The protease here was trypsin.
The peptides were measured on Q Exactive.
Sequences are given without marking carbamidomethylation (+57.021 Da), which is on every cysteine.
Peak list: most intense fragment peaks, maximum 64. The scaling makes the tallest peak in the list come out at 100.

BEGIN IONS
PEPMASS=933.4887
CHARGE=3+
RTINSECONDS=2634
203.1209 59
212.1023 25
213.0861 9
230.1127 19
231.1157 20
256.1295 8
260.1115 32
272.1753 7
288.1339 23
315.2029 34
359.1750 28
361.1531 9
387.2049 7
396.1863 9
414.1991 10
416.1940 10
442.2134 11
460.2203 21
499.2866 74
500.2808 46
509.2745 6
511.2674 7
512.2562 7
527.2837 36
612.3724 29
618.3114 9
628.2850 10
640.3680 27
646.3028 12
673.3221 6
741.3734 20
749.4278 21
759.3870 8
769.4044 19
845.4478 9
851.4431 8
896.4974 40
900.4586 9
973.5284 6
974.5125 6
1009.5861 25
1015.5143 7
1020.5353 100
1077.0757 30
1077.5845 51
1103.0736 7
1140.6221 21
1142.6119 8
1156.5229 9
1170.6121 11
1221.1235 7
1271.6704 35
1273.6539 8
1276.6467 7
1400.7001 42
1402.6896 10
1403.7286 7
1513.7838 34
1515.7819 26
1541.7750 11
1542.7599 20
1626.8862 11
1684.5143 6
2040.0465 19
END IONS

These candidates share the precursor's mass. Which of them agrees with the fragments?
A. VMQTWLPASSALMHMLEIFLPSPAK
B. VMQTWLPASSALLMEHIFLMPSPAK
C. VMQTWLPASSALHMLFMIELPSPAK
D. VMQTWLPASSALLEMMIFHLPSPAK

D, that is, VMQTWLPASSALLEMMIFHLPSPAK. For the b and y ions, the match counts are 13 for A, 14 for B, 13 for C and 19 for D.

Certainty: almost certain
Annotation: 1020.5353 [y19 2+]; 499.2866 [y5]; 203.1209 [a2]; 1077.5845 [y20 2+ M+1]; 1400.7001 [y12]; 896.4974 [y8]; 527.2837 [int PASSAL]; 1271.6704 [y11]; 315.2029 [y3]; 1513.7838 [y13]; 1077.0757 [y20 2+]; 612.3724 [y6]; 359.1750 [b3]; 212.1023 [int QT-H2O]; 1009.5861 [y9]; 288.1339 [int TW]; 749.4278 [y7]; 1140.6221 [y10]; 460.2203 [b4]; 741.3734 [b6-H2O]; 231.1157 [b2]; 2040.0465 [y19]; 230.1127 [int QT]; 646.3028 [b5]; 442.2134 [b4-H2O]; 1626.8862 [y14]; 414.1991 [int PASSA]; 628.2850 [b5-H2O]; 416.1940 [int QTW]; 900.4586 [y24 3+]; 361.1531 [int MQT]; 759.3870 [b6]; 256.1295 [int PAS]